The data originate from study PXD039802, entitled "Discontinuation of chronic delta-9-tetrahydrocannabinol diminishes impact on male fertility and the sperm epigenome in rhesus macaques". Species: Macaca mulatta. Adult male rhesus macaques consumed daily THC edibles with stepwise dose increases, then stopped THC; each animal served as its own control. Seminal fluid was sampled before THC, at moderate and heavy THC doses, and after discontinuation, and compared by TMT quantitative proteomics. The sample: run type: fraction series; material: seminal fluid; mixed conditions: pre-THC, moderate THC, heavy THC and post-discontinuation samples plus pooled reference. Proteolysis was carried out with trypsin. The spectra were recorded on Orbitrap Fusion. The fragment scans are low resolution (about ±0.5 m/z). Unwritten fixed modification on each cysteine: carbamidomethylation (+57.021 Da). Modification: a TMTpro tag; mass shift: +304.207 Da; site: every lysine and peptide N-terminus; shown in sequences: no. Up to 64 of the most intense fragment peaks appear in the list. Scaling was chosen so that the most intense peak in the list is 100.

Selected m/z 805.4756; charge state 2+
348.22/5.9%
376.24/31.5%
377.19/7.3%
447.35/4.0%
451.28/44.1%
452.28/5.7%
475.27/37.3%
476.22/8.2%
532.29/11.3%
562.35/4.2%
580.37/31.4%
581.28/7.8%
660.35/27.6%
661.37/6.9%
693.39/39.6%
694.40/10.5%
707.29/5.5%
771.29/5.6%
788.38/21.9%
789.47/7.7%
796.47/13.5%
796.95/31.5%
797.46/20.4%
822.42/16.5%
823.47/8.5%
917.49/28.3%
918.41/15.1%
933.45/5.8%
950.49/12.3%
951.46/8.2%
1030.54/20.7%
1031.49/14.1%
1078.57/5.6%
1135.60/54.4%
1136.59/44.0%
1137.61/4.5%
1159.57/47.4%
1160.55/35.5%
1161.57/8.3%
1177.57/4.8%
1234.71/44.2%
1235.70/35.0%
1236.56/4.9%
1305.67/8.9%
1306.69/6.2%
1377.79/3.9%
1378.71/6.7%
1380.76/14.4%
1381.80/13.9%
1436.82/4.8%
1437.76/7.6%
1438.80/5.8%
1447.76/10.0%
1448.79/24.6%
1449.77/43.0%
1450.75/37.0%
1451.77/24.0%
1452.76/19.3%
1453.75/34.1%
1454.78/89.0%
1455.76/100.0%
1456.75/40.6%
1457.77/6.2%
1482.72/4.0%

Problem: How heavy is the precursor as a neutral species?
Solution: With 1.00728 as the proton mass, (m/z − 1.00728) × 2 = 1608.937 Da.

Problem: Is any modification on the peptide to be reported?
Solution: Negative.

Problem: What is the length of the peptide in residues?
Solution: Residues: 9.

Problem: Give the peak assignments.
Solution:
* 348.22 = a1
* 376.24 = b1
* 377.19 = b1 M+1
* 447.35 = a2
* 451.28 = y1
* 452.28 = y1 M+1
* 475.27 = b2
* 476.22 = b2 M+1
* 532.29 = b3
* 562.35 = y2-H2O
* 580.37 = y2
* 581.28 = y2 M+1
* 660.35 = b4
* 661.37 = b4 M+1
* 693.39 = y3
* 694.40 = y3 M+1
* 771.29 = b5-NH3
* 788.38 = b5
* 789.47 = b5 M+1
* 796.47 = prec-H2O 2+
* 797.46 = prec-NH3 2+
* 822.42 = y4
* 823.47 = y4 M+1
* 917.49 = b6
* 918.41 = b6 M+1
* 933.45 = y5-NH3
* 950.49 = y5
* 951.46 = y5 M+1
* 1030.54 = b7
* 1031.49 = b7 M+1
* 1078.57 = y6
* 1135.60 = y7
* 1136.59 = y7 M+1
* 1159.57 = b8
* 1160.55 = b8 M+1
* 1234.71 = y8
* 1235.70 = y8 M+1

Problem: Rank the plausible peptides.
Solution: AVGQQELEK
Assignment confidence: high

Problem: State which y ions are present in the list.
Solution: y1, y2, y3, y4, y5, y6, y7 and y8.

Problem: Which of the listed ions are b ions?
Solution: b1, b2, b3, b4, b5, b6, b7 and b8.